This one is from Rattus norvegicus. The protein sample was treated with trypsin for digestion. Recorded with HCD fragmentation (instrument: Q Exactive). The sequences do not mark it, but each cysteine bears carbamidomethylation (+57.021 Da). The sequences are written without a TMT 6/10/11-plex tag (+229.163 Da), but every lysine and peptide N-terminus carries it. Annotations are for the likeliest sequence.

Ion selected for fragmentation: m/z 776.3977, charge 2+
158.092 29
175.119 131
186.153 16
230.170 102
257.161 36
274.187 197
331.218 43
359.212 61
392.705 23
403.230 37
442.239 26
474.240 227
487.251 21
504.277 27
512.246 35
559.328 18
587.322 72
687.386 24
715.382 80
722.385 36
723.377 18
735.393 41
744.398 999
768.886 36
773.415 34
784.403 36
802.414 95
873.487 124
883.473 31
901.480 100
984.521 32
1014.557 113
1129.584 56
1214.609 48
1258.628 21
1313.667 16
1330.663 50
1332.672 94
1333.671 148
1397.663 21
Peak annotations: 175.119 y1, 274.187 y2, 403.230 y3, 504.277 y4, 359.212 b1, 474.240 b2, 587.322 b3, 715.382 b4, 802.414 b5, 901.480 b6, 158.092 y1-NH3, 257.161 y2-NH3, 487.251 y4-NH3, 773.415 y7-CH4SO, 1014.557 y9-CH4SO, 1129.584 y10-CH4SO, 784.403 b5-H2O, 883.473 b6-H2O, 984.521 b7-CH4SO, 1214.609 b9-CH4SO, 331.218 a1, 559.328 a3, 687.386 a4, 873.487 a6, 744.398 prec-CH4SO 2+, 230.170 cleaved tag
Top candidate: EDIQSVM[+15.9949]TEVR
Certainty: 99%
Lower-ranked matches: -
Elemental formula: C61[13C]4H111N16[15N]O24S
Matched intensity: 83%
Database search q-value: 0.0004
Species: Rattus norvegicus
Measured neutral mass: 1550.781 Da
Order taken from the database: none